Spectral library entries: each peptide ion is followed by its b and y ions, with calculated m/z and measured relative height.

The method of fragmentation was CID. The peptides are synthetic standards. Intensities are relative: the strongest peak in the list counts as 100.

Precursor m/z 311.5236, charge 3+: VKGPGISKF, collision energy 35
166.086 : 4 = y1; 191.110 : 4 = y3 2+; 220.137 : 2 = b5 2+; 228.171 : 5 = b2; 247.652 : 12 = y4 2+; 276.679 : 14 = b6 2+;
294.181 : 3 = y2; 324.689 : 3 = y6 2+; 353.200 : 28 = y7 2+; 381.213 : 64 = y3; 382.245 : 12 = b4; 384.242 : 2 = b8 2+;
417.248 : 100 = y8 2+; 439.266 : 14 = b5; 494.297 : 5 = y4; 551.319 : 5 = y5; 552.350 : 3 = b6

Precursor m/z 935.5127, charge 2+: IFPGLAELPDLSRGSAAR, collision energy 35
404.225 : 1 = y4; 415.234 : 2 = b4; 461.247 : 7 = y5; 466.749 : 2 = y9 2+; 515.275 : 3 = y10 2+; 528.318 : 2 = b5;
571.817 : 18 = y11 2+; 599.355 : 3 = b6; 617.348 : 1 = y6; 636.339 : 2 = y12 2+; 671.857 : 6 = y13 2+; 704.380 : 3 = y7;
705.393 : 2 = b13 2+; 728.398 : 14 = b7; 756.910 : 9 = y15 2+; 777.420 : 1 = b15 2+; 805.436 : 100 = y16 2+; 817.464 : 64 = y8;
841.482 : 22 = b8; 848.457 : 2 = b17 2+; 878.971 : 19 = y17 2+; 1029.544 : 15 = y10; 1053.562 : 8 = b10; 1142.628 : 10 = y11;
1253.678 : 2 = b12; 1271.670 : 4 = y12; 1342.707 : 3 = y13; 1409.779 : 5 = b13; 1466.800 : 2 = b14; 1512.813 : 1 = y15;
1553.832 : 1 = b15; 1609.866 : 3 = y16; 1624.869 : 1 = b16; 1695.906 : 13 = b17

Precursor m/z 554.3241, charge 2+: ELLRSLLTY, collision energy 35
182.081 : 33 = y1; 243.134 : 5 = b2; 283.129 : 92 = y2; 356.218 : 3 = b3; 396.213 : 22 = y3; 413.263 : 3 = b7 2+;
463.787 : 68 = b8 2+; 489.803 : 3 = y8 2+; 509.297 : 8 = y4; 512.319 : 12 = b4; 596.329 : 5 = y5; 599.351 : 4 = b5;
712.435 : 36 = b6; 752.430 : 11 = y6; 825.519 : 100 = b7; 865.514 : 16 = y7; 926.567 : 68 = b8

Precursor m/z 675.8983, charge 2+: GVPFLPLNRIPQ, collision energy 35
244.129 : 15 = y2; 357.213 : 1 = y3; 401.218 : 2 = b4; 475.793 : 1 = y8 2+; 513.314 : 2 = y4; 514.302 : 26 = b5;
554.337 : 2 = b10 2+; 597.853 : 100 = y10 2+; 602.864 : 7 = b11 2+; 611.355 : 2 = b6; 627.357 : 3 = y5; 647.388 : 4 = y11 2+;
724.439 : 1 = b7; 837.494 : 42 = y7; 838.482 : 18 = b8; 950.578 : 3 = y8; 994.583 : 2 = b9; 1107.667 : 34 = b10

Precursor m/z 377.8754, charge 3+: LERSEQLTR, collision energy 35
175.119 : 6 = y1; 195.129 : 2 = y3 2+; 200.121 : 1 = b3 2+; 243.134 : 17 = b2; 259.158 : 5 = y4 2+; 276.167 : 39 = y2;
308.158 : 25 = b5 2+; 367.196 : 2 = y6 2+; 372.188 : 73 = b6 2+; 389.251 : 62 = y3; 399.235 : 3 = b3; 428.730 : 5 = b7 2+;
445.246 : 100 = y7 2+; 486.267 : 3 = b4; 509.767 : 75 = y8 2+; 517.309 : 21 = y4; 615.310 : 14 = b5; 743.368 : 8 = b6

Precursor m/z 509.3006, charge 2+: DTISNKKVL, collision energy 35
217.082 : 8 = b2; 231.170 : 12 = y2; 244.184 : 1 = y4 2+; 330.166 : 3 = b3; 344.721 : 2 = y6 2+; 359.265 : 5 = y3;
394.219 : 3 = b7 2+; 401.263 : 27 = y7 2+; 417.198 : 4 = b4; 443.753 : 100 = b8 2+; 451.787 : 42 = y8 2+; 487.360 : 10 = y4;
601.403 : 6 = y5; 659.336 : 2 = b6; 688.435 : 29 = y6; 787.431 : 23 = b7; 801.519 : 6 = y7; 886.499 : 6 = b8

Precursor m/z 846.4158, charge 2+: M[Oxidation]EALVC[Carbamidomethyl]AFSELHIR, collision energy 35
277.085 : 7 = b2; 288.203 : 5 = y2; 348.122 : 22 = b3; 425.262 : 16 = y3; 451.248 : 7 = y7 2+; 461.206 : 12 = b4;
486.767 : 3 = y8 2+; 538.346 : 22 = y4; 560.275 : 12 = b5; 566.782 : 3 = y9 2+; 616.316 : 3 = y10 2+; 667.389 : 11 = y5;
672.858 : 5 = y11 2+; 702.818 : 4 = b12 2+; 708.377 : 20 = y12 2+; 720.305 : 7 = b6; 754.421 : 34 = y6; 759.360 : 3 = b13 2+;
772.898 : 5 = y13 2+; 791.343 : 11 = b7; 901.489 : 30 = y7; 938.411 : 9 = b8; 972.526 : 27 = y8; 1025.443 : 3 = b9;
1132.557 : 100 = y9; 1154.486 : 4 = b10; 1231.625 : 53 = y10; 1267.570 : 7 = b11; 1344.709 : 16 = y11; 1404.629 : 9 = b12;
1415.746 : 7 = y12; 1517.713 : 12 = b13; 1544.789 : 3 = y13

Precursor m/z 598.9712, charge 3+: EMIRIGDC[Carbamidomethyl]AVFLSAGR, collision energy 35
175.119 : 1 = y1; 232.140 : 8 = y2; 261.090 : 4 = b2; 303.178 : 27 = y3; 325.685 : 16 = y6 2+; 374.174 : 2 = b3;
375.219 : 7 = y7 2+; 390.210 : 78 = y4; 408.208 : 2 = b7 2+; 410.737 : 3 = y8 2+; 488.223 : 7 = b8 2+; 490.753 : 3 = y9 2+;
503.294 : 49 = y5; 523.742 : 30 = b9 2+; 530.276 : 4 = b4; 548.266 : 5 = y10 2+; 573.276 : 92 = b10 2+; 576.777 : 13 = y11 2+;
633.319 : 5 = y12 2+; 643.360 : 3 = b5; 646.810 : 44 = b11 2+; 650.362 : 100 = y6; 700.381 : 3 = b6; 703.352 : 60 = b12 2+;
711.370 : 9 = y13 2+; 746.868 : 37 = b13 2+; 749.430 : 21 = y7; 767.912 : 23 = y14 2+; 782.387 : 4 = b14 2+; 810.897 : 2 = b15 2+;
815.408 : 6 = b7; 820.468 : 4 = y8; 833.432 : 2 = y15 2+; 1046.476 : 7 = b9; 1145.544 : 6 = b10

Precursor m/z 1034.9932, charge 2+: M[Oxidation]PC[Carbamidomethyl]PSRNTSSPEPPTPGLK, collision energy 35
414.271 : 19 = y4; 612.372 : 5 = y6; 709.424 : 100 = y7; 729.311 : 3 = b13 2+; 745.312 : 5 = b6; 832.934 : 8 = y16 2+;
859.355 : 3 = b7; 905.398 : 5 = b17 2+; 912.949 : 16 = y17 2+; 935.520 : 24 = y9; 960.403 : 5 = b8; 961.940 : 11 = b18 2+;
1022.552 : 5 = y10; 1047.435 : 3 = b9; 1109.584 : 5 = y11; 1134.467 : 16 = b10; 1324.674 : 3 = y13; 1360.562 : 97 = b12;
1457.615 : 5 = b13; 1655.715 : 24 = b15; 1664.860 : 8 = y16

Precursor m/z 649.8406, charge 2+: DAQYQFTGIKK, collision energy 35
187.071 : 2 = b2; 275.208 : 14 = y2; 315.130 : 21 = b3; 347.218 : 2 = y6 2+; 388.292 : 4 = y3; 411.248 : 3 = y7 2+;
445.313 : 22 = y4; 478.193 : 14 = b4; 492.779 : 16 = y8 2+; 546.361 : 34 = y5; 556.809 : 24 = y9 2+; 576.788 : 20 = b10 2+;
592.327 : 100 = y10 2+; 606.252 : 34 = b5; 693.429 : 61 = y6; 753.320 : 15 = b6; 821.488 : 60 = y7; 854.368 : 11 = b7;
911.389 : 8 = b8; 984.551 : 82 = y8; 1024.473 : 18 = b9; 1112.610 : 6 = y9; 1152.568 : 10 = b10

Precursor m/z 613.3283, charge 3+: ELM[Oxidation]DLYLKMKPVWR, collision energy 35
243.134 : 5 = b2; 279.163 : 8 = y4 2+; 343.211 : 5 = y5 2+; 361.198 : 5 = y2; 390.169 : 2 = b3; 408.731 : 2 = y6 2+;
460.267 : 5 = y3; 472.779 : 15 = y7 2+; 505.196 : 5 = b4; 511.765 : 8 = b8 2+; 529.321 : 22 = y8 2+; 557.319 : 100 = y4;
577.285 : 5 = b9 2+; 610.852 : 10 = y9 2+; 667.394 : 60 = y10 2+; 685.414 : 8 = y5; 724.908 : 73 = y11 2+; 781.344 : 2 = b6;
798.425 : 52 = y12 2+; 816.455 : 10 = y6

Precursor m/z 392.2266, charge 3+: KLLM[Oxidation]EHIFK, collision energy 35
272.666 : 7 = y4 2+; 294.181 : 7 = y2; 384.707 : 3 = b6 2+; 407.265 : 7 = y3; 410.705 : 7 = y6 2+; 441.249 : 10 = b7 2+;
467.247 : 43 = y7 2+; 514.784 : 17 = b8 2+; 523.789 : 100 = y8 2+; 820.402 : 3 = y6